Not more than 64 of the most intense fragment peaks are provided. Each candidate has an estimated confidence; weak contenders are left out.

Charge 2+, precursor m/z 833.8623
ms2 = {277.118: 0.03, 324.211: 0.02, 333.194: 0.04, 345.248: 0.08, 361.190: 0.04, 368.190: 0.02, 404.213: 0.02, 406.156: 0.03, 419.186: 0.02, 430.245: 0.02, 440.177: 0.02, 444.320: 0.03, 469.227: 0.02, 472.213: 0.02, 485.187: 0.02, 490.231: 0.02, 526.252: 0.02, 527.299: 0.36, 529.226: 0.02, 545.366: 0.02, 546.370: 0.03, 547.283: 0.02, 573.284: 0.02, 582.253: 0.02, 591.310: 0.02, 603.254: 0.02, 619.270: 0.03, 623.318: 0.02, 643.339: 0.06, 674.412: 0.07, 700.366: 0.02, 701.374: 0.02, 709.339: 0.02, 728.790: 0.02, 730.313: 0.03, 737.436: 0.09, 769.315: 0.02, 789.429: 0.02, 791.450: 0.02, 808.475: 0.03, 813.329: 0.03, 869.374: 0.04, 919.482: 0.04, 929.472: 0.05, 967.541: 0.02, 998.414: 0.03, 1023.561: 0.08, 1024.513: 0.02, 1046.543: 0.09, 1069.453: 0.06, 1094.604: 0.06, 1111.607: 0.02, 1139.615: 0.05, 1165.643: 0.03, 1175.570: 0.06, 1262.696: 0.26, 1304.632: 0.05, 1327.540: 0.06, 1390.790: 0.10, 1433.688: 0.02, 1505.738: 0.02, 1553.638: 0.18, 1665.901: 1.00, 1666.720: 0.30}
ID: LPEEEAEC[Carbamidomethyl]YFHSR
Estimated confidence: probable
Modifications: carbamidomethylation on C8 | Formula: C72H103N19O25S | Calculated mass: 1665.7093 Da | Share of listed intensity explained: 18% | Organism: Homo sapiens | Order not shown by the fragments: Y9-R13
Annotation: 709.339 y5, 869.374 y6, 998.414 y7, 1069.453 y8, 1327.540 y10, 728.790 y11 2+, 1553.638 y12, 469.227 b4, 1666.720 parent

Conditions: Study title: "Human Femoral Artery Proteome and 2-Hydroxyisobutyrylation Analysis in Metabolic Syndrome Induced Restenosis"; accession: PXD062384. The sample is from Homo sapiens. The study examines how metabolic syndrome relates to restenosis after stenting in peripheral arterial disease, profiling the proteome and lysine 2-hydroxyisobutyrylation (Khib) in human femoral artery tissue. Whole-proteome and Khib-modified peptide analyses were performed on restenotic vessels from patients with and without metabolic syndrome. The protease here was trypsin. Spectrometer: timsTOF Pro. Multiply charged fragments may be listed at their singly charged m/z, since the data were charge-deconvoluted.